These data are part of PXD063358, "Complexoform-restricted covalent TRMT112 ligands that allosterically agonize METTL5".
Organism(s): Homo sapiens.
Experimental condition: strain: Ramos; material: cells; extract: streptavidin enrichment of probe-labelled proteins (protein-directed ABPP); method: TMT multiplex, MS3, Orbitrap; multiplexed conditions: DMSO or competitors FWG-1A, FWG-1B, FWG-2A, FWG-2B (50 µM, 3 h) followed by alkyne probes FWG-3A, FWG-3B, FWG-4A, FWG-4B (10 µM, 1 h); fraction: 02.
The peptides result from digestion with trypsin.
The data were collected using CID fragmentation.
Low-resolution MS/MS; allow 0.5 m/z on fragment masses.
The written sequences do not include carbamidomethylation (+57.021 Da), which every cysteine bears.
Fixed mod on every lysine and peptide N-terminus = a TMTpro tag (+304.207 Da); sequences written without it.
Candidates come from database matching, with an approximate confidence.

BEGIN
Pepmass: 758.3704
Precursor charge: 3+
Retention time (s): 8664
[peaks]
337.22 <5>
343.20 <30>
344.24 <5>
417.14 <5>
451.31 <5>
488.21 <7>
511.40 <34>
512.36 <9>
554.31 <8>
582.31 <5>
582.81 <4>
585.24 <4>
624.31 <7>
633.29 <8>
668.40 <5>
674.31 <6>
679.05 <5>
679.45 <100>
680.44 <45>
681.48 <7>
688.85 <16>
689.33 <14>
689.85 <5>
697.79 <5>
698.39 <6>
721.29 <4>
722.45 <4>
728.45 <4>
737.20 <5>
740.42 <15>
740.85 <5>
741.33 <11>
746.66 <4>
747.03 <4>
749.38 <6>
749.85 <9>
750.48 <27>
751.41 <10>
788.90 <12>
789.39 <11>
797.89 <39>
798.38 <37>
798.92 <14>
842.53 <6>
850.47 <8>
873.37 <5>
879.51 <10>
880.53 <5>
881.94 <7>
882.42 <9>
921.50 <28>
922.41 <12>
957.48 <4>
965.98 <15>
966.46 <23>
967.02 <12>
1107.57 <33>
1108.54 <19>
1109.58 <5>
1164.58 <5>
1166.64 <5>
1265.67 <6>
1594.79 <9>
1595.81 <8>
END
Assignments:
| m/z | ion |
|---|---|
| 343.20 | y3 +PAR |
| 511.40 | y5 +PA |
| 582.31 | y6 +A |
| 679.45 | y7 +P |
| 750.48 | y8 +A |
| 879.51 | y9 +E |
| 1166.64 | y12 +GTE |
| 721.29 | b4 |
| 850.47 | b5 +E |
| 921.50 | b6 +A |
| 1107.57 | b7 +W |
| 1164.58 | b8 +G |
| 1265.67 | b9 +T |
| 633.29 | b9^2 |
| 697.79 | b10^2 +E |
| 1594.79 | b12 +EA |
| 797.89 | b12^2 |
| 881.94 | b14^2 +PA |
| 965.98 | b16^2 +PA |
| 624.31 | b9-18^2 |
| 688.85 | b10-18^2 |
| 788.90 | b12-18^2 |
| 512.36 | y5 isotope |
| 680.44 | y7 isotope |
| 751.41 | y8 isotope |
| 880.53 | y9 isotope |
| 922.41 | b6 isotope |
| 1108.54 | b7 isotope |
| 1595.81 | b12 isotope |
Candidates:
  ESAEEAWGTEEAPAPAPAR: 0.99
Error: -1.7 ppm; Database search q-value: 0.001; Protein match: Biogenesis of lysosome-related organelles complex 1 subunit 3 (BLOC1S3, Q6QNY0); Protein positions: 88-106; Species: Homo sapiens